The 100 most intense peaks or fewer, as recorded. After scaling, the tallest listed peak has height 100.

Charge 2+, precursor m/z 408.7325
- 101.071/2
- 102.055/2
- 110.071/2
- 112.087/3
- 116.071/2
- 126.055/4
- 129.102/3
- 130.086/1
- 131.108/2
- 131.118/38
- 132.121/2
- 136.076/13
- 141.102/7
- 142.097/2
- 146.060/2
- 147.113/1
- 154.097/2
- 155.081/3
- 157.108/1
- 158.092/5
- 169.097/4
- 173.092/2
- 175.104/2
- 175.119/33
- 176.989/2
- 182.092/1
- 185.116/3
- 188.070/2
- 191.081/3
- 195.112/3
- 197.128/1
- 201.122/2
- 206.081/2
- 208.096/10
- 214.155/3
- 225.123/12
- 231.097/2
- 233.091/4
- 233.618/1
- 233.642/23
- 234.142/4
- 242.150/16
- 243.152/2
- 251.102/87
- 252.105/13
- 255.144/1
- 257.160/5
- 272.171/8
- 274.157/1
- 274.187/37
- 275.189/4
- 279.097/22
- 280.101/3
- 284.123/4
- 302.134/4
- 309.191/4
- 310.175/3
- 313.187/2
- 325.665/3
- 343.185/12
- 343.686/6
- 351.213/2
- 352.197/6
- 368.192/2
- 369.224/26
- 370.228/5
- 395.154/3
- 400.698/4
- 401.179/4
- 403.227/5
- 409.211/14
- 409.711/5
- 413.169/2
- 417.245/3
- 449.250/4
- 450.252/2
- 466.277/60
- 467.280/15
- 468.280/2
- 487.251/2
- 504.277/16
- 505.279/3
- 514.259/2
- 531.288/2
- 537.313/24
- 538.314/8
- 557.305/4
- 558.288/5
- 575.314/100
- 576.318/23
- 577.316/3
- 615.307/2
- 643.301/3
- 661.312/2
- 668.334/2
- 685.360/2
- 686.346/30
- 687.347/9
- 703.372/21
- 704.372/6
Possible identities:
* LQATEVR [99%]
Mods: none
Chemical formula: C34H61N11O12
Bonds covered: 6 of 6
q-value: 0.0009
Protein: Multifunctional methyltransferase subunit TRM112-like protein (TRMT112, Q9UI30)
Residues: 25-31
Organism: Homo sapiens
Precursor neutral mass: 815.450 Da
Order not shown by the fragments: none
Fragment matches: {"575.314": "y5", "274.187": "y2", "175.119": "y1", "686.346": "y6-NH3", "576.318": "y5 isotope", "703.372": "y6", "242.150": "b2", "504.277": "y4", "225.123": "b2-NH3", "343.185": "y6-H2O++", "687.347": "y6-NH3 isotope", "704.372": "y6 isotope", "343.686": "y6-H2O++ isotope", "257.160": "y2-NH3", "158.092": "y1-NH3", "403.227": "y3", "558.288": "y5-NH3", "302.134": "int(ATE)", "557.305": "y5-H2O", "284.123": "int(ATE-H2O)", "275.189": "y2 isotope", "112.087": "immonium R-NH3", "505.279": "y4 isotope", "155.081": "int(AT-H2O)", "577.316": "y5 2nd isotope", "214.155": "a2", "685.360": "y6-H2O", "487.251": "y4-NH3", "173.092": "int(AT)", "102.055": "immonium E", "231.097": "int(TE)", "313.187": "b3", "101.071": "immonium Q", "243.152": "b2 isotope", "157.108": "y1-H2O"}

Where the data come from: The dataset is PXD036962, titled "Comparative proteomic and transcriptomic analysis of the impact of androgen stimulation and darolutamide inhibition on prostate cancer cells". The origin of the sample is Homo sapiens. Protease: trypsin. For these measurements the instrument was Q Exactive Plus and fragmentation was done by HCD.